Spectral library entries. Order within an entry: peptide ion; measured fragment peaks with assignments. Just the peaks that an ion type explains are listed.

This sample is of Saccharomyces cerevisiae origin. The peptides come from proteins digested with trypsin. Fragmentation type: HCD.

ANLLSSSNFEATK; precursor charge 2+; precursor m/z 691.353
120.082[15](imm. F)  129.103[31](y1-H2O)
130.087[15](y1-NH3)  147.113[35](y1)
158.093[9](a2)  169.061[15](b2-NH3)
173.092[6](int AT)  173.129[5](int LS-CO)
186.088[100](b2)  199.182[12](int LL-CO)
201.124[10](int LS)  227.177[8](int LL)
228.135[10](int NL)  248.162[14](y2)
299.173[45](b3)  319.201[8](y3)
448.241[8](y4)  883.420[22](y8)
970.453[73](y9)  1083.532[26](y10)
1196.630[7](y11)
Confidence: firm, 99%

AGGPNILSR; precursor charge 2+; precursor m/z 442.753
101.071[11](a2)  112.088[1](imm. R-NH3)
115.051[2](int GG)  127.087[28](int GP-CO)
129.066[27](b2)  129.114[1](imm. R)
155.082[11](int GP)  158.094[2](a3)
175.120[25](y1)  184.109[4](int PN-CO)
186.088[10](b3)  200.141[5](int NI-CO)
201.125[2](int LS)  212.104[24](int PN)
228.135[8](int NI)  245.127[5](y2-NH3)
262.152[46](y2)  269.126[11](int GPN)
325.188[8](int PNI)  326.146[3](int GGPN)
341.699[19](y6-NH3++)  350.212[69](y6++)
357.225[4](y3-H2O)  358.212[4](y3-NH3)
369.719[4](y7-H2O++)  370.210[7](y7-NH3++)
375.237[100](y3)  378.724[6](y7++)
380.158[16](b5-NH3)  382.212[4](int GPNI)
407.232[2](y8++)  482.271[3](a6)
488.321[57](y4)  493.246[2](b6-NH3)
510.270[3](b6)  585.335[12](y5-NH3)
602.364[75](y5)  682.390[3](y6-NH3)
699.416[32](y6)  756.443[24](y7)
813.461[33](y8)
Confidence: firm, 99%

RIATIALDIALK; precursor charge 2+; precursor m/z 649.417
129.103[84](y1-H2O)  130.087[47](y1-NH3)
147.113[92](y1)  242.189[6](y2-H2O)
260.198[53](y2)  300.157[13](int ALD)
331.236[20](y3)  357.215[16](int ATIA)
370.247[10](b7++)  427.758[14](b8++)
444.320[22](y4)  555.361[13](b5)
626.402[15](b6)  739.490[9](b7)
837.494[6](b8-NH3)  854.513[100](b8)
967.599[11](b9)  1010.642[11](a10)
1038.639[28](b10)
Confidence: firm, 99%